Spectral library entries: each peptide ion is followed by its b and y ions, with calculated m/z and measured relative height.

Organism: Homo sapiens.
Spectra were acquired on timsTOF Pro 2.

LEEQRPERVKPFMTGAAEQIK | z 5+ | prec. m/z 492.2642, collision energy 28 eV
388.2554; 51 <y3> | 517.2980; 53 <y4> | 569.3042; 13 <b9++> | 588.3351; 73 <y5> | 633.3517; 79 <b10++> |
659.3723; 56 <y6> | 716.3937; 89 <y7> | 755.4122; 42 <b12++> | 788.4374; 37 <y14++> | 817.4414; 16 <y8> |
820.9325; 47 <b13++> | 871.4564; 75 <b14++> | 899.9670; 100 <b15++> | 971.0042; 41 <b17++>

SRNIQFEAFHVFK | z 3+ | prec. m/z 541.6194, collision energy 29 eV
294.1812; 61 <y2> | 300.1666; 59 <b5++> | 339.1921; 29 <y5++> | 358.1833; 44 <b3> | 374.7107; 43 <y6++> |
471.2674; 38 <b4> | 512.7662; 39 <y8++> | 530.3085; 45 <y4> | 599.3260; 100 <b5> | 615.8044; 28 <b10++> |
677.3770; 54 <y5> | 746.3944; 73 <b6> | 748.4141; 62 <y6> | 875.4370; 32 <b7> | 877.4567; 69 <y7> |
946.4741; 23 <b8> | 1024.5250; 10 <y8> | 1093.5425; 35 <b9> | 1152.5836; 14 <y9>

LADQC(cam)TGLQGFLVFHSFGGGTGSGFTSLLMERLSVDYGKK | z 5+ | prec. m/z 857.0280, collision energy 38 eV
275.2078; 41 <y2> | 300.1554; 31 <b3> | 428.2140; 20 <b4> | 495.2926; 38 <y4> | 533.3062; 61 <y9++> |
588.2446; 26 <b5> | 610.3195; 36 <y5> | 663.3477; 29 <y11++> | 689.2923; 24 <b6> | 719.8898; 53 <y12++> |
746.3138; 56 <b7> | 776.4318; 35 <y13++> | 819.9478; 43 <y14++> | 844.4167; 46 <b15++> | 859.3978; 40 <b8> |
870.4717; 100 <y15++> | 944.0059; 36 <y16++> | 961.4669; 18 <b17++> | 972.5166; 31 <y17++> | 987.4564; 22 <b9> |
989.9777; 36 <b18++> | 1016.0326; 8 <y18++> | 1018.4883; 48 <b19++> | 1044.4779; 18 <b10> | 1044.5433; 33 <y19++> |
1046.9991; 29 <b20++> | 1126.0337; 36 <b22++> | 1152.0886; 8 <y22++> | 1180.5994; 37 <y23++> | 1191.5463; 4 <b11> |
1198.0604; 32 <b24++> | 1254.1335; 23 <y24++> | 1297.6495; 22 <y25++> | 1304.6304; 44 <b12>

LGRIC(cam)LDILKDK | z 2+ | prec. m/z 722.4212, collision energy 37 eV
390.2347; 64 <y3> | 503.3188; 99 <y4> | 616.4028; 100 <y5> | 713.4127; 67 <b6> | 731.4298; 33 <y6> |
828.4396; 57 <b7> | 844.5139; 60 <y7> | 941.5237; 86 <b8> | 1004.5445; 74 <y8> | 1054.6078; 84 <b9> |
1182.7028; 46 <b10>